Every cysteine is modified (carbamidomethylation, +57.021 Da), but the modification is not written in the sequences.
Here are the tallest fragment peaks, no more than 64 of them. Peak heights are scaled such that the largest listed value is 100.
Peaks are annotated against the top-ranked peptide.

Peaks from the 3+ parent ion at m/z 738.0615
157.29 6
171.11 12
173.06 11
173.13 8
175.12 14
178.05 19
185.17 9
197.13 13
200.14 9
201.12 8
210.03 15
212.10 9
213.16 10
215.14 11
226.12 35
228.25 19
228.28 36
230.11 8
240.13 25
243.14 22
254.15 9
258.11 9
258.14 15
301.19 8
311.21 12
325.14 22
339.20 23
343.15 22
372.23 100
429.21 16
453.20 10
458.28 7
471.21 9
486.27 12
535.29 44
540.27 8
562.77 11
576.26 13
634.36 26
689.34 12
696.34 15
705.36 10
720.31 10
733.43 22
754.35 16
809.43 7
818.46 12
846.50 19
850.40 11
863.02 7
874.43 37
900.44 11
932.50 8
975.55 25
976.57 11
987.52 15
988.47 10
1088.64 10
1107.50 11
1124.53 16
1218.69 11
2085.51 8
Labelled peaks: 372.23 -> y3 | 535.29 -> y4 | 634.36 -> y5 | 733.43 -> y6 | 846.50 -> y7 | 975.55 -> y8 | 1088.64 -> y9 | 429.21 -> b5 | 754.35 -> b8 | 1124.53 -> b11 | 258.14 -> y2-17 | 850.40 -> b9-17 | 1107.50 -> b11-17
Likeliest peptide: VGGNTPNNLQEIELVVYPQK
Reliability: 90%
PTMs: none
Molecular formula: C98H158N26O32
Calculated mass: 2211.1535 Da
Precursor mass error: +4.1 ppm
Share of listed intensity explained: 33%
Backbone bonds with an ion: 9 of 19
Precursor neutral mass: 2211.163 Da

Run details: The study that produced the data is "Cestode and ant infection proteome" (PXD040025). Sample species: Temnothorax nylanderi. Proteins were digested with trypsin. MS/MS on Q Exactive HF, fragmentation by HCD.